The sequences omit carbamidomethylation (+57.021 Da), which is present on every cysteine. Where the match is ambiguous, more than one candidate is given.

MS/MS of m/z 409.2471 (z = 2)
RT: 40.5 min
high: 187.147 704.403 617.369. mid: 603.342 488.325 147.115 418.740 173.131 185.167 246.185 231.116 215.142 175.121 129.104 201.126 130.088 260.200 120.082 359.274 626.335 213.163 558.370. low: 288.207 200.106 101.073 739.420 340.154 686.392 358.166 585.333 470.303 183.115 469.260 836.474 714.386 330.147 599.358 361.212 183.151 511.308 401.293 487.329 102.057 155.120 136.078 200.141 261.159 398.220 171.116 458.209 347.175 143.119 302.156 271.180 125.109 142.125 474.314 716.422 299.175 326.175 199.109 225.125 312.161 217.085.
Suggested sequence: LSESLLR
Chance of being right: 90%
PTMs: none
Formula: C35H64N10O12
Monoisotopic mass: 816.4705 Da
Share of listed intensity explained: 33%
Bond coverage: 6 of 6
Assignments: 102.057: imm. E | 173.131: a2 | 175.121: y1 | 183.115: b2-18 | 201.126: b2 | 271.180: y2-17 | 288.207: y2 | 312.161: b3-18 | 401.293: y3 | 488.325: y4 | 599.358: y5-18 | 617.369: y5 | 686.392: y6-18 | 704.403: y6

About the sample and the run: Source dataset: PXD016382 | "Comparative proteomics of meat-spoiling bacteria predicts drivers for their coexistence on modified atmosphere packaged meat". Conditions of this sample: material: bacterial cells; medium: meat simulation medium; time: exponential growth phase. Enzyme used for proteolysis: trypsin. The mass spectrometer used was Q Exactive HF-X, with HCD as the fragmentation method.